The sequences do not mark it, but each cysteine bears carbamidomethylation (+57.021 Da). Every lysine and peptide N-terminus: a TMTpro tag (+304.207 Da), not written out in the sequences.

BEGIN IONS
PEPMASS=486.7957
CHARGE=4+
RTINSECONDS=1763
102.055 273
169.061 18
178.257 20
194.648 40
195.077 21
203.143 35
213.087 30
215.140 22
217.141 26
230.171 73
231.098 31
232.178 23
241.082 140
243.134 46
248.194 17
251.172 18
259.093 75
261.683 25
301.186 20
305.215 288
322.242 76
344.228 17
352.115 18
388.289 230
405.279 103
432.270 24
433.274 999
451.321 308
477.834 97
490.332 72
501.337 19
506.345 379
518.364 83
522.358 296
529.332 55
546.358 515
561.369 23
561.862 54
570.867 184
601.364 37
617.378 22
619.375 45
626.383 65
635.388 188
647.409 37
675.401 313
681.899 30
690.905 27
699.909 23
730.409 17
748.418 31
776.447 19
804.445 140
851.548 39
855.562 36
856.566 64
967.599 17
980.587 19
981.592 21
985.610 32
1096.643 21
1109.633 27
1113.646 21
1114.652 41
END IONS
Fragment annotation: 451.321 -> y1 +K | 522.358 -> y2 +A | 261.683 -> y2++ | 477.834 -> y3++ +K | 506.345 -> y4++ +G | 570.867 -> y5++ +E | 635.388 -> y6++ +E | 699.909 -> y7++ +E | 433.274 -> b1 +Q | 546.358 -> b2 +L | 675.401 -> b3 +E | 804.445 -> b4 +E | 561.862 -> y5-H2O++ | 626.383 -> y6-H2O++ | 690.905 -> y7-H2O++ | 529.332 -> b2-NH3 | 405.279 -> a1 | 518.364 -> a2 | 647.409 -> a3 | 776.447 -> a4 | 215.140 -> internal LE-CO | 231.098 -> internal EE-CO | 241.082 -> internal EE-H2O | 243.134 -> internal LE | 259.093 -> internal EE | 490.332 -> internal GK | 561.369 -> internal GKA | 601.364 -> internal EGK-H2O | 619.375 -> internal EGK | 748.418 -> internal EEGK | 102.055 -> E immonium | 305.215 -> tag ion
Top hit: QLEEEGKAK
ID confidence: 99%
Molecular formula: C67[13C]21H149N15[15N]6O26 | Monoisotopic mass: 1943.1509 Da | Explained intensity: 82% | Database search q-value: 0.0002 | Protein match: Myosin-6 (Myh6, Q02566) | Measured neutral mass: 1943.154 Da | Stretches of unproven order: none

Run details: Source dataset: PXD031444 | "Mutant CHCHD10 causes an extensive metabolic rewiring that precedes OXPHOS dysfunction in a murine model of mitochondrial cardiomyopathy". The biological material was derived from Mus musculus. Recorded for this sample: material: heart. Proteolytic enzyme: trypsin. How were the spectra acquired? On Orbitrap Fusion Lumos, using HCD.